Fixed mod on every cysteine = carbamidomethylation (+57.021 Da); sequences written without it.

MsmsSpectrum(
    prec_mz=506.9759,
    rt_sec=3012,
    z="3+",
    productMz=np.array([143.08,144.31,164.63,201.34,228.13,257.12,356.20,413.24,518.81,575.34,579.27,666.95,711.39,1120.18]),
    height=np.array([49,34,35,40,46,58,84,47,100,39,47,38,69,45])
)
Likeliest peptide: AANLLVLIHGSGVVR - probable
Modified residues: none
Formula: C68H119N21O18
Explained intensity: 62%
Bonds covered: 4 of 14
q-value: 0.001
Source protein: FAM172 family protein homolog Y75B8A.31 (Y75B8A.31, Q9XW78)
Peak annotations: 143.08 is b2; 228.13 is int NL; 257.12 is b3; 356.20 is y7^2+; 413.24 is y4-NH3; 518.81 is y10^2+; 711.39 is y7

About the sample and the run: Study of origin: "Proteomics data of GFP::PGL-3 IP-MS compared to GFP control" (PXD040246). Sampled organism(s): Caenorhabditis elegans. Sample conditions: material: embryos; treatment: heat stress (26 °C); extract: GFP-Trap immunoprecipitation. Digestion was done with trypsin. Run on Orbitrap Exploris 480, fragmented with HCD.